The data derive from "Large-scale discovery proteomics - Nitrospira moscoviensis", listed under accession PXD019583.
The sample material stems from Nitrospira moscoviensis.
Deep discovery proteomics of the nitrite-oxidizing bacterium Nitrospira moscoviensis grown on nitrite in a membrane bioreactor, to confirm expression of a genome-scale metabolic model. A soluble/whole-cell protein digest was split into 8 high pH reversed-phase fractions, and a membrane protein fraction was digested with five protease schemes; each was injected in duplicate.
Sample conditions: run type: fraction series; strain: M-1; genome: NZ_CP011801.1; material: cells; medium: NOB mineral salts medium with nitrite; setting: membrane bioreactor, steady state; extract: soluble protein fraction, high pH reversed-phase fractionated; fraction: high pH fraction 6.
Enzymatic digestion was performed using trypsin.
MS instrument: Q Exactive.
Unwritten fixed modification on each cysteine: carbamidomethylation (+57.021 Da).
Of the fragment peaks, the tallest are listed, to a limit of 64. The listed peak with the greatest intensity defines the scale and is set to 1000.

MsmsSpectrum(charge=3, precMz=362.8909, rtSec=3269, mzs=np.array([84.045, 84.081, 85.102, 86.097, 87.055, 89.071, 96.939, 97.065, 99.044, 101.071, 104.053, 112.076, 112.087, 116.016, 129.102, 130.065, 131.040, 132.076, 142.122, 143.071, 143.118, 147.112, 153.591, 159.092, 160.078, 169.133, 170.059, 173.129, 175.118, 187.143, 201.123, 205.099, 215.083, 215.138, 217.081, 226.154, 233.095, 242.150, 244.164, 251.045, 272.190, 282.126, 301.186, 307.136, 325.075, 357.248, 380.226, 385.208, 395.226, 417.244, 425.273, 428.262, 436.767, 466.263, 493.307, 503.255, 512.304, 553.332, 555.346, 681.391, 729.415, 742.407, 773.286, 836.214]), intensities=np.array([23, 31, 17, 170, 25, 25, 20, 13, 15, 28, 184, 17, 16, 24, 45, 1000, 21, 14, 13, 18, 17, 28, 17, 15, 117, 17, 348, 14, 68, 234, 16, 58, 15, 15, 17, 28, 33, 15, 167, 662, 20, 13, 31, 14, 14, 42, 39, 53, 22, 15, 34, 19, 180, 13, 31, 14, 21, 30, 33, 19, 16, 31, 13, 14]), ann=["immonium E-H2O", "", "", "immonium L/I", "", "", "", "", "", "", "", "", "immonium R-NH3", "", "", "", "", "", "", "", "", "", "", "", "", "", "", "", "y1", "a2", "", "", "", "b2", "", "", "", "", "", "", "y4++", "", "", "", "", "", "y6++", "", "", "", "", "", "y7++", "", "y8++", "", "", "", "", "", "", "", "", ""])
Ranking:
* TLLSEVLRR (secure, 99%)
Modified residues: none
Chemical formula: C47H87N15O14
Precursor error: -4.4 ppm
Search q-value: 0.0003
Protein's organism: Nitrospira moscoviensis
Order not fixed by the main ion series: S4-E5, V6-R8